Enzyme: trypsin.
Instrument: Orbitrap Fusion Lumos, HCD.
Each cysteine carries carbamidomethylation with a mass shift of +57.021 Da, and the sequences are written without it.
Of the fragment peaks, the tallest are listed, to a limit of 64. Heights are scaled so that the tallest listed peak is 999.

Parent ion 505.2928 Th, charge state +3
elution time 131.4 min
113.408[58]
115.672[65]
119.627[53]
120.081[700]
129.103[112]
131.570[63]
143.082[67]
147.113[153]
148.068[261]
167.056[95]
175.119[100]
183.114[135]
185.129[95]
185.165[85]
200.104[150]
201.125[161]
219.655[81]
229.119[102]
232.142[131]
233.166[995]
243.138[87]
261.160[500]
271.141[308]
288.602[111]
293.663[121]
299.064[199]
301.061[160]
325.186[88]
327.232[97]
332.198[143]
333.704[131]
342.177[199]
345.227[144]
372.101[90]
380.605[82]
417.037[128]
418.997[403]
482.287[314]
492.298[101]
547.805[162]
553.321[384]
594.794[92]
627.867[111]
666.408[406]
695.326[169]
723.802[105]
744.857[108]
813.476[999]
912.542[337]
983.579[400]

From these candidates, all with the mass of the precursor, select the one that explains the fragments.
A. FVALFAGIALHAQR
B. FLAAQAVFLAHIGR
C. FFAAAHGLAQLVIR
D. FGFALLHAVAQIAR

B. Count of matched b and y ions: 1 for A, 13 for B, 1 for C and 1 for D.

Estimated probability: 0.99
Labelled peaks: Imm-F (120.081), AA internal (143.082), y1 (175.119), LA internal (185.129), AQ internal (200.104), y2 (232.142), a2 (233.166), b2 (261.160), AAQ internal (271.141), b3 (332.198), y6++ (333.704), AAQA internal (342.177), y3 (345.227), y4 (482.287), y9++ (492.298), y10-NH3++ (547.805), y5 (553.321), y6 (666.408), y7 (813.476), y8 (912.542), y9 (983.579)